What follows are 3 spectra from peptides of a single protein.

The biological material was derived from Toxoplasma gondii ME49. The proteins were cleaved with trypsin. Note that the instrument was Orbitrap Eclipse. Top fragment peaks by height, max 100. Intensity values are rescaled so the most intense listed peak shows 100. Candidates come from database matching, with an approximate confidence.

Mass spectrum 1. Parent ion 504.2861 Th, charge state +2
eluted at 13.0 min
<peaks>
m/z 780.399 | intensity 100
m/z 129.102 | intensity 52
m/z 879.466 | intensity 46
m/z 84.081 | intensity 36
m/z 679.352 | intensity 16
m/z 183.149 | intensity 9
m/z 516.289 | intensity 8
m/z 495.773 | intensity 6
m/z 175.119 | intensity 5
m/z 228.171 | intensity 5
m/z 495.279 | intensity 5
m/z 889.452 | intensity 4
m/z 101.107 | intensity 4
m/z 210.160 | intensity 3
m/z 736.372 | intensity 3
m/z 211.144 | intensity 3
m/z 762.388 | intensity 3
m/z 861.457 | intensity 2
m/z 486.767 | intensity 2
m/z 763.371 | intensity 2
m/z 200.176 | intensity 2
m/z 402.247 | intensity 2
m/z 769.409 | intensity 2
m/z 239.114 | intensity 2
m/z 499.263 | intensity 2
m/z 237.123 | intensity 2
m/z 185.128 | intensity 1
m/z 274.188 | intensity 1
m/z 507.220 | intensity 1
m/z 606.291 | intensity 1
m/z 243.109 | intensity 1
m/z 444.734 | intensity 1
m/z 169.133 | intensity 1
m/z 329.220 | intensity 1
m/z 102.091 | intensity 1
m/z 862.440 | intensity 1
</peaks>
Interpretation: KVTYNQVR (prob. 99%)
Fragment matches:
780.399,y6
879.466,y7
84.081,immonium K-NH3
679.352,y5
516.289,y4
495.773,p-NH3²⁺
175.119,y1
228.171,b2
495.279,p-H2O²⁺
101.107,a1
210.160,b2-H2O
211.144,b2-NH3
762.388,y6-H2O
861.457,y7-H2O
763.371,y6-NH3
200.176,a2
402.247,y3
499.263,y4-NH3
274.188,y2
507.220,int. TYNQ
243.109,int. NQ
329.220,b3
862.440,y7-NH3

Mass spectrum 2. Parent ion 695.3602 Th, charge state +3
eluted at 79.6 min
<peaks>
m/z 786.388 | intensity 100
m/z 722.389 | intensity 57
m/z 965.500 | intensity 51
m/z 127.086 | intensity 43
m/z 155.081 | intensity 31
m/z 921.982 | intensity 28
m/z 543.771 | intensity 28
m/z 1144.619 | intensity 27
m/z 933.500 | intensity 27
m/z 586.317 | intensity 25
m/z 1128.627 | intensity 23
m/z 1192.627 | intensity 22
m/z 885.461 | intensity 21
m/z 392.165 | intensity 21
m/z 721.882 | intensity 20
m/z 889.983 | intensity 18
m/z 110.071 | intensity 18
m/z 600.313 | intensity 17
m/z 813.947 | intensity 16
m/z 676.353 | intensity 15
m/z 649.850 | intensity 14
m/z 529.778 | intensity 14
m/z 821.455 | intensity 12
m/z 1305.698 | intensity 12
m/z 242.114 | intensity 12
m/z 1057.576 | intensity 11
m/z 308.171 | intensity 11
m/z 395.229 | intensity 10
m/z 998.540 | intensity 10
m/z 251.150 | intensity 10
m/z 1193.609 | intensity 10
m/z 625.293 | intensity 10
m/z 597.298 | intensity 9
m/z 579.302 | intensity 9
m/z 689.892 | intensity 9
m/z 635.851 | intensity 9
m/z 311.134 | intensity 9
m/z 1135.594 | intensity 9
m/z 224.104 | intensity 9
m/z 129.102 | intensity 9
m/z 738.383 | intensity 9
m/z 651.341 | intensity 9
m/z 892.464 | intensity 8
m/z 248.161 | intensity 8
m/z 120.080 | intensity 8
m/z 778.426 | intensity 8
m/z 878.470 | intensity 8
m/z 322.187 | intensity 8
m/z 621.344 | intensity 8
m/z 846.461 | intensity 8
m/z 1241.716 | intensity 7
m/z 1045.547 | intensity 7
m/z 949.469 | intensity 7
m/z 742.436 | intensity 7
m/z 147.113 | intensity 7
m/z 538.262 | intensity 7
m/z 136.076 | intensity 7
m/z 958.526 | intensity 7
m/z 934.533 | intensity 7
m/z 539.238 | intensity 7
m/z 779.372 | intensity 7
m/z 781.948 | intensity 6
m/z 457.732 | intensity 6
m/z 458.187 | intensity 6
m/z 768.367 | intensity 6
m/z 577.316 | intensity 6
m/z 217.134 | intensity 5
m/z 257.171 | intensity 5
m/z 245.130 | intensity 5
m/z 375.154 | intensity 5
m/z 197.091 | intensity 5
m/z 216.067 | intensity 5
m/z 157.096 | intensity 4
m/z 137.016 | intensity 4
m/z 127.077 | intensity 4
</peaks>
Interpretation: GPSSEALHIGHLVPFM(+15.99)FTK (prob. 99%)
Fragment matches:
786.388,y6
722.389,y6-CH4SO
965.500,y17²⁺
127.086,a2
155.081,b2
921.982,y16²⁺
543.771,b11²⁺
933.500,y17-CH4SO²⁺
1128.627,y10-CH4SO
1192.627,y10
885.461,y7
392.165,int. PFM(+15.99)
721.882,y12²⁺
889.983,y16-CH4SO²⁺
110.071,immonium H
600.313,b12²⁺
813.947,y14²⁺
676.353,y18³⁺
649.850,b13²⁺
821.455,y7-CH4SO
1305.698,y11
242.114,b3
308.171,int. HIG
395.229,y3
998.540,y8
251.150,int. LH
311.134,b4-H2O
1135.594,y9
224.104,b3-H2O
129.102,y1-H2O
892.464,b9
248.161,y2
120.080,immonium F
778.426,y13²⁺
878.470,y15²⁺
322.187,int. ALH
949.469,b10
147.113,y1
779.372,b8
781.948,y14-CH4SO²⁺
458.187,b5
768.367,y6-H2O
217.134,int. PF-CO
245.130,int. PF
375.154,int. SSEA

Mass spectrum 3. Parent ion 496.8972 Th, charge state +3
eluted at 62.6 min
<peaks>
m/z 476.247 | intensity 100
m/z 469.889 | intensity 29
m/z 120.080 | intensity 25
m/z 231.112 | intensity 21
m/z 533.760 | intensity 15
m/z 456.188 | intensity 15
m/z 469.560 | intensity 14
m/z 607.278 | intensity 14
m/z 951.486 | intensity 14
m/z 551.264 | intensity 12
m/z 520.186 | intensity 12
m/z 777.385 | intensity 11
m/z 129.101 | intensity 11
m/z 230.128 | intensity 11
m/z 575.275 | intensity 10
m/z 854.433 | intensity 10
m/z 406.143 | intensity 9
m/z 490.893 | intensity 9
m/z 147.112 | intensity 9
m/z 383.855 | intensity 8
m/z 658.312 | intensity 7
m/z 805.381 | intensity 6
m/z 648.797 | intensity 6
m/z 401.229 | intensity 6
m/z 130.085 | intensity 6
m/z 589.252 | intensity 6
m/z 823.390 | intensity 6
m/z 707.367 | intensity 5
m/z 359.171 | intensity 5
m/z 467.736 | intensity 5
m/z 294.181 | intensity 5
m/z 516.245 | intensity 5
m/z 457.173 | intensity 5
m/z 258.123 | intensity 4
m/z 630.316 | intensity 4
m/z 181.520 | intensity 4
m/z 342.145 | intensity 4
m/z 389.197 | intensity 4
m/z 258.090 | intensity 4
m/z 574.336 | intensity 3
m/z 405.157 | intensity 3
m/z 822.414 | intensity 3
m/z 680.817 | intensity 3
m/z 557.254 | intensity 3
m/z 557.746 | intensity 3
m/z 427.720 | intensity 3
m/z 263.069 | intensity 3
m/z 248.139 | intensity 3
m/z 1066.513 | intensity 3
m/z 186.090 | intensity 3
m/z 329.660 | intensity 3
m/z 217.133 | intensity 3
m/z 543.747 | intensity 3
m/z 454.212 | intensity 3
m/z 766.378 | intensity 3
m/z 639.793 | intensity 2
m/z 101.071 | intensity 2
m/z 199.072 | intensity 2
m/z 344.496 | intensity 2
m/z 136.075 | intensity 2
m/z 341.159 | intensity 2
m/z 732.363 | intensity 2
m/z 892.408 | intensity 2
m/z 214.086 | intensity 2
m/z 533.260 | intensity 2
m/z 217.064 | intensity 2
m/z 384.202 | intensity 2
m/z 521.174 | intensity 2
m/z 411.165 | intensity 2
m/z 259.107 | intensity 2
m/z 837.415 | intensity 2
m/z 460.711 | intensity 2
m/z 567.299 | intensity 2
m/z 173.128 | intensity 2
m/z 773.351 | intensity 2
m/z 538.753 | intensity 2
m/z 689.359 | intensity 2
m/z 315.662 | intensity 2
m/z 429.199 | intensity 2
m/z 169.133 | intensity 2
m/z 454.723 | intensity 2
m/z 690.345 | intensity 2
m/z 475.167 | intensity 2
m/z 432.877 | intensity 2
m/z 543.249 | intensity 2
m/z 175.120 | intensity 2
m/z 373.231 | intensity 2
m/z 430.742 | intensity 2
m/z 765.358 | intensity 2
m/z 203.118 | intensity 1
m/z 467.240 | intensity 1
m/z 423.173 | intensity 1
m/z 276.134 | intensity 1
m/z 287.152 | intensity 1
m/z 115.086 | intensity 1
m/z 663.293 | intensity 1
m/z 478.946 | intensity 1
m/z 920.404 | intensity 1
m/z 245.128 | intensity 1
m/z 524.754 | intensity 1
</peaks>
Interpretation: QFM(+15.99)DPFRPC(+57.02)FK (prob. 99%)
Fragment matches:
476.247,y7²⁺
120.080,immonium F
533.760,y8²⁺
607.278,y9²⁺
951.486,y7
551.264,y4
520.186,b4-H2O
129.101,y1-H2O
575.275,y9-CH4SO²⁺
854.433,y6
406.143,b3-NH3
490.893,p-H2O³⁺
147.112,y1
658.312,int. PFRPC(+57.02)
805.381,int. PFRPC(+57.02)F
401.229,int. PFR
130.085,y1-NH3
589.252,b9-H2O²⁺
707.367,y5
359.171,b3-CH4SO
467.736,y7-NH3²⁺
294.181,y2
258.123,b2-H2O
258.090,int. PC(+57.02)
405.157,b3-H2O
680.817,y10²⁺
427.720,y6²⁺
263.069,int. M(+15.99)D
248.139,a2
1066.513,y8
217.133,int. PF-CO
454.212,y3
101.071,a1
521.174,b4-NH3
259.107,b2-NH3
837.415,y6-NH3
460.711,b7-H2O²⁺
690.345,y5-NH3
423.173,b3
276.134,b2
920.404,b7-H2O
245.128,int. PF
524.754,y8-H2O²⁺

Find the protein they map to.
Tryptophan--tRNA ligase, cytoplasmic (TGME49_288360, A0A125YPR4).

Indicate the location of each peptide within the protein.
GPSSEALHIGHLVPFMFTK (381-399), KVTYNQVR (473-480), QFMDPFRPCFK (675-685).

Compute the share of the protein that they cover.
6% of the sequence (38 out of 689 residues).